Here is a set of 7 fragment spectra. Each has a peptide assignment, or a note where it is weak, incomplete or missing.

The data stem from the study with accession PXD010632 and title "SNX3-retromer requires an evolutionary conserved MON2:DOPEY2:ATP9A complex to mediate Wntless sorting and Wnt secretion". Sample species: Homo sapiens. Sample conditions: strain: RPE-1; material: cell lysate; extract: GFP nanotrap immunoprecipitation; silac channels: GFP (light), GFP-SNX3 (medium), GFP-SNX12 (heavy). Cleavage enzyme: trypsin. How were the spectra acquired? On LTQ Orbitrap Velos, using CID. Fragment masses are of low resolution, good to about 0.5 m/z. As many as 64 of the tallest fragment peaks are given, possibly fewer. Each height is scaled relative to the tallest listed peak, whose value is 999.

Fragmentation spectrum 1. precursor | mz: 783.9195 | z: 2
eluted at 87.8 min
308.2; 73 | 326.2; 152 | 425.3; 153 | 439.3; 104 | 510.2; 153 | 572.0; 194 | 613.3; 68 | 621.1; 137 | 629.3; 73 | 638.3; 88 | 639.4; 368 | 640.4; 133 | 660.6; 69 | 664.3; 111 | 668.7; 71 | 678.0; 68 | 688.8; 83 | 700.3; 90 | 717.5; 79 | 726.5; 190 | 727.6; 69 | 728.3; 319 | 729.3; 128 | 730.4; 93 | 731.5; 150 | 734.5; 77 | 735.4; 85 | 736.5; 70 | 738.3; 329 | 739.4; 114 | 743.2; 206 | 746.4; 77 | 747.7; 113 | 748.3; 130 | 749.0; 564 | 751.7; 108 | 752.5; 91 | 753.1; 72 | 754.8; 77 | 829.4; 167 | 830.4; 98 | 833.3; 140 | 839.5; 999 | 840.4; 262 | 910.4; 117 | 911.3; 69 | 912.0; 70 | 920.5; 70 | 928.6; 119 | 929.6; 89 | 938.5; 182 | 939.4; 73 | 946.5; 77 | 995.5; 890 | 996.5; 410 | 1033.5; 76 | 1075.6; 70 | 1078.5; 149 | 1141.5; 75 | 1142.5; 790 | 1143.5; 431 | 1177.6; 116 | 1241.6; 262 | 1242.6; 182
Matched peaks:
439.3 y4
510.2 y5 +A
639.4 y6 +E
738.3 y7 +V
839.5 y8 +T
938.5 y9 +V
995.5 y10 +G
1142.5 y11 +M[Oxidation]
1241.6 y12 +V
678.0 y13++ +I
726.5 y14++ +P
326.2 b3 +DPI
425.3 b4 +V
629.3 b6 +M[Oxidation]G
728.3 b7 +V
829.4 b8 +T
928.6 b9 +V
920.5 y9-H2O
717.5 y14-H2O++
308.2 b3-H2O
910.4 b9-H2O
572.0 b5 or y11++
621.1 y12++ or y6-H2O
640.4 y6 iso1
729.3 b7 iso1
739.4 y7 iso1
830.4 b8 iso1
840.4 y8 iso1
911.3 b9-H2O iso1
929.6 b9 iso1
939.4 y9 iso1
996.5 y10 iso1
1143.5 y11 iso1
1242.6 y12 iso1
Sequence: DPIVM[Oxidation]GVTVEAGQVK[Label:13C(6)15N(2)] (0.99)
Protein match: Eukaryotic translation initiation factor 5B (EIF5B, O60841)
Stretches of unproven order: G12-K15

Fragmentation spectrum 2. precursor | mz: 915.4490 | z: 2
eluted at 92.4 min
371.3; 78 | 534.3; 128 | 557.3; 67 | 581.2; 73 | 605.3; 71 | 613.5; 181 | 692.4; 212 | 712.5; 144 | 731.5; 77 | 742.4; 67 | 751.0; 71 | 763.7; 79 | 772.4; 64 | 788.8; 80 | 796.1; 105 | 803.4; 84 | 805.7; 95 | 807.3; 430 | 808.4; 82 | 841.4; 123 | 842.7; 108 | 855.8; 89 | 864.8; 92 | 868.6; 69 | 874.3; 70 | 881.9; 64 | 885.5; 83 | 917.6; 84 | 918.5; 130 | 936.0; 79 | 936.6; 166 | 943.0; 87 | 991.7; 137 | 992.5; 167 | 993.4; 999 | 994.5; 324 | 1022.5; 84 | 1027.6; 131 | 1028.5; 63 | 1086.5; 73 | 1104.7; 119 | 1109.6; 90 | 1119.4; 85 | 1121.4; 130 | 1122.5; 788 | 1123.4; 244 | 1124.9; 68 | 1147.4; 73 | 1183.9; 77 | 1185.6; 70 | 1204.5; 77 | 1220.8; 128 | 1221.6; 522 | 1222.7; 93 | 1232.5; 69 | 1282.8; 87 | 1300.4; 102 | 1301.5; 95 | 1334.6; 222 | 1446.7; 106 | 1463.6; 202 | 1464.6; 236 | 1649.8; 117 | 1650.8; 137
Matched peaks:
803.4 y7
371.3 b4
613.5 b6 +EI
712.5 b7 +V
841.4 b8 +E
1027.6 b10 +GE
1300.4 b13 +DSA
1463.6 b14 +Y
1649.8 b16 +SV
1282.8 b13-H2O
1028.5 b10 iso1
1301.5 b13 iso1
1650.8 b16 iso1
Sequence: VEAAEIVEGEDSAYSVR[Label:13C(6)] (0.70)

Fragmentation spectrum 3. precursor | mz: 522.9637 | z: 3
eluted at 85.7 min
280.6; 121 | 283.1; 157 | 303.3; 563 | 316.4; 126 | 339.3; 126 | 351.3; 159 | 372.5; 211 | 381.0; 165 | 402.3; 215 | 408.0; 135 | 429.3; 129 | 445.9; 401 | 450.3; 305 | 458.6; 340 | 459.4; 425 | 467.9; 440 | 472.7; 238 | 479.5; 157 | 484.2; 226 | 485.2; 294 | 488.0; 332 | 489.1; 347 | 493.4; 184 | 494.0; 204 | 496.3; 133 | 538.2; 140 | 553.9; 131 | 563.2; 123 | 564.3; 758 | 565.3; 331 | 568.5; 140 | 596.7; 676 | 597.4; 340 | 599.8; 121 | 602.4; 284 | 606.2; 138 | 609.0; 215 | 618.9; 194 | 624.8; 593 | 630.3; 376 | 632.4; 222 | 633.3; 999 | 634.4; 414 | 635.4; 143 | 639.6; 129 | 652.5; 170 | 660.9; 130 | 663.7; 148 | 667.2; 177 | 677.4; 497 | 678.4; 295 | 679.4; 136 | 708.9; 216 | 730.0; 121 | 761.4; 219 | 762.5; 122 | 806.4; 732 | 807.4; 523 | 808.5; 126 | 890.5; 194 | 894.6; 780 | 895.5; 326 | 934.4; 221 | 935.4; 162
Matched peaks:
351.3 y3 +AEK[Label:2H(4)]
450.3 y4 +V
564.3 y5 +N
677.4 y6 +I
339.3 y6++
806.4 y7 +E
934.4 y8 +Q
467.9 y8++
660.9 y11++ +SWI
633.3 b6
761.4 b7 +Q
890.5 b8 +E
445.9 b8++
609.0 b11++ +INV
493.4 b9-H2O++
708.9 b13++ or y13-H2O++
565.3 y5 iso1
634.4 b6 iso1
762.5 b7 iso1
935.4 y8 iso1
Sequence: K[Label:2H(4)]GGSWIQEINVAEK[Label:2H(4)] (0.99)
Protein match: DNA-dependent protein kinase catalytic subunit (PRKDC, P78527)
Stretches of unproven order: K1-G3, S4-I6, A12-K14

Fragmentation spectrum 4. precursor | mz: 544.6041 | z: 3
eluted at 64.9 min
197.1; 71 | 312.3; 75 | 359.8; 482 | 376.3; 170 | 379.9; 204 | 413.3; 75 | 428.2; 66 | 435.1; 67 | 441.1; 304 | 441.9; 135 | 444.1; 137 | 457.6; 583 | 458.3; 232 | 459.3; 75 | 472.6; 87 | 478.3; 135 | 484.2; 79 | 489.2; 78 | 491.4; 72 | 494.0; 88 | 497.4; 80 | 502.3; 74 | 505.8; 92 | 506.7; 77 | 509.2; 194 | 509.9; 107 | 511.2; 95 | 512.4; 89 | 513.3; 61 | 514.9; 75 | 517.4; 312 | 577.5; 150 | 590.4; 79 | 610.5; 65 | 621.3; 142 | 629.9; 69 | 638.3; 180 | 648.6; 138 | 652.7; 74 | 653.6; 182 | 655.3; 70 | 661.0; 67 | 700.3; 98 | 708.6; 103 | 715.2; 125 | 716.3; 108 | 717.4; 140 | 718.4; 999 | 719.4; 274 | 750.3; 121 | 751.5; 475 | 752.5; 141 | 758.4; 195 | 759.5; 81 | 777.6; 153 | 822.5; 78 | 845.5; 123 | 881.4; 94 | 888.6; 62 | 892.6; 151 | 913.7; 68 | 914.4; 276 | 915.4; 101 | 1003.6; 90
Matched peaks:
621.3 y5
718.4 y6 +P
359.8 y6++
881.4 y7 +Y
441.1 y7++
197.1 b3++ +ER[Label:13C(6)15N(4)]P
638.3 b6 +SSA
751.5 b7 +I
376.3 b7++
914.4 b8 +Y
457.6 b8++
700.3 y6-H2O
719.4 y6 iso1
752.5 b7 iso1
915.4 b8 iso1
Sequence: ER[Label:13C(6)15N(4)]PSSAIYPSDSFR[Label:13C(6)15N(4)] (0.80)

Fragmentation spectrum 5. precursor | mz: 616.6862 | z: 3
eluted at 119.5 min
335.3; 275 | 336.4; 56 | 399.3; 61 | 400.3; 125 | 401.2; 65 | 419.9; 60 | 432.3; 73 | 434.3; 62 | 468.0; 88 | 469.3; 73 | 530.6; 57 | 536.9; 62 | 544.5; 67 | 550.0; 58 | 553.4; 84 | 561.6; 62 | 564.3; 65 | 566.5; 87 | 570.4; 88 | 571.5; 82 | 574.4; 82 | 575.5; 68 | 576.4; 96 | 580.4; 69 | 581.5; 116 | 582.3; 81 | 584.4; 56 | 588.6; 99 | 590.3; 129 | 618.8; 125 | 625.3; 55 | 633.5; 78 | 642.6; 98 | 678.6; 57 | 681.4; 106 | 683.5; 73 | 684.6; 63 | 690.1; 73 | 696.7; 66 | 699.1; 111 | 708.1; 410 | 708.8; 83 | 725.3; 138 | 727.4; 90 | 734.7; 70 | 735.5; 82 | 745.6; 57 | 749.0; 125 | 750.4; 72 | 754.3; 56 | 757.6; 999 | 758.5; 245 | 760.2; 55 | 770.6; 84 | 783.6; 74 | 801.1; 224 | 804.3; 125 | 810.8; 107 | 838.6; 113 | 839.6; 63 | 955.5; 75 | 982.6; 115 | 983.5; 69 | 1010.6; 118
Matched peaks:
335.3 y3 +SPK[Label:2H(4)]
434.3 y4 +V
838.6 y7 +LQY
419.9 y7++
584.4 y10++ +SLE
804.3 y14++
681.4 b6
1010.6 b9 +SLE
708.1 b12++ +LQY
757.6 b13++ +V
801.1 b14++ +S
553.4 b10-H2O++
699.1 b12-H2O++
839.6 y7 iso1
Sequence: QLPQLTSLELQYVSPK[Label:2H(4)] (0.80)

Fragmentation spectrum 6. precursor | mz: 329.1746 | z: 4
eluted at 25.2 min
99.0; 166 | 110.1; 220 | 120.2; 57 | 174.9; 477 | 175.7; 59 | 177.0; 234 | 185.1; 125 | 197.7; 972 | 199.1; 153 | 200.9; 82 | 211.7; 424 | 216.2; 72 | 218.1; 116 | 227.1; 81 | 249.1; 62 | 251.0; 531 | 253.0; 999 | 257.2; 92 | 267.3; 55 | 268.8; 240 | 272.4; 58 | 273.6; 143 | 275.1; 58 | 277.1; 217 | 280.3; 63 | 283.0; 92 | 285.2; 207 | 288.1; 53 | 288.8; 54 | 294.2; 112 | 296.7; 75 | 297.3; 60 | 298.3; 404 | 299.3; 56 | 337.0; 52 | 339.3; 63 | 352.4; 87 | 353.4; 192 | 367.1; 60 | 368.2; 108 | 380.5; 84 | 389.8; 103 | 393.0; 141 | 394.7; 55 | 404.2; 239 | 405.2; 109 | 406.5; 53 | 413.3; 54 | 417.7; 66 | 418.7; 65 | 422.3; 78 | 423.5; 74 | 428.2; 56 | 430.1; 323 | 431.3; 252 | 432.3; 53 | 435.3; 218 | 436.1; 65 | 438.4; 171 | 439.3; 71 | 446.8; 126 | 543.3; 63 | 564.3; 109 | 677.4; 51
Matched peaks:
185.1 y1 +R[Label:13C(6)15N(4)]
298.3 y2 +L
435.3 y3 +H
564.3 y4 +E
283.0 y4++
677.4 y5 +L
339.3 y5++
389.8 y6++ +T
446.8 y7++ +N
285.2 b2 +HF
422.3 b3 +H
211.7 b3++
268.8 b4++ +N
251.0 b6+++ +TL
404.2 b3-H2O
257.2 a2
110.1 Imm-H
120.2 Imm-F
436.1 y3 iso1
Sequence: HFHNTLEHLR[Label:13C(6)15N(4)] (0.99)
Protein match: Vacuolar protein sorting-associated protein 35 (VPS35, Q96QK1)
Stretches of unproven order: H1-F2

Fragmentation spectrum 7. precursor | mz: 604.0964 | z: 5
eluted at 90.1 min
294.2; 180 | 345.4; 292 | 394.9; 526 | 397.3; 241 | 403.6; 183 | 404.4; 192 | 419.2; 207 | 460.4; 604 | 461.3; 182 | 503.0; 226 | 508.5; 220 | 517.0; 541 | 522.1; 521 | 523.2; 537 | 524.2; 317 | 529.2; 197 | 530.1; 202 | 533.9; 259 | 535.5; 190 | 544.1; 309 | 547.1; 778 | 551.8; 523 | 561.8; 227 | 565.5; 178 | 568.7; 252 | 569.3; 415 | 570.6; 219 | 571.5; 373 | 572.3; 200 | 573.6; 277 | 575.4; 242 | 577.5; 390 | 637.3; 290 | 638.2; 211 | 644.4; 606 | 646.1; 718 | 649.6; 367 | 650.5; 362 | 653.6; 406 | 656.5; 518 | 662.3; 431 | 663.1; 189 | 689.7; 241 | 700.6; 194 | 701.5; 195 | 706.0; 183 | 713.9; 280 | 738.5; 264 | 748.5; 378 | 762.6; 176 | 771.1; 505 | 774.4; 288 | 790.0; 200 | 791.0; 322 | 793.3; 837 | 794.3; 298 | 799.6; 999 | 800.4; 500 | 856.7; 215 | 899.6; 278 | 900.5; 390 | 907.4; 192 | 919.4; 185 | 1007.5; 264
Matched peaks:
522.1 y4
637.3 y5 +D
774.4 y6 +H
713.9 y13++
533.9 y15+++ +GN[Deamidated]
856.7 y16++ +L
571.5 y16+++
523.2 b4
919.4 b8
460.4 b8++
517.0 b9++ +I
653.6 b11++ +WS
738.5 b13++ +LG
748.5 b21+++
771.1 y21+++ or y14++
Sequence: DRNHPSVIIWSLGN[Deamidated]ESGHGANHDALYR (0.55) / DRNHPSVIIWSLGNESGHGAN[Deamidated]HDALYR (0.25) / DRNHPSVIIWSLGNESGHGANHDALYR selected as M+1 (0.05)
Protein match: Beta-galactosidase (lacZ, P00722)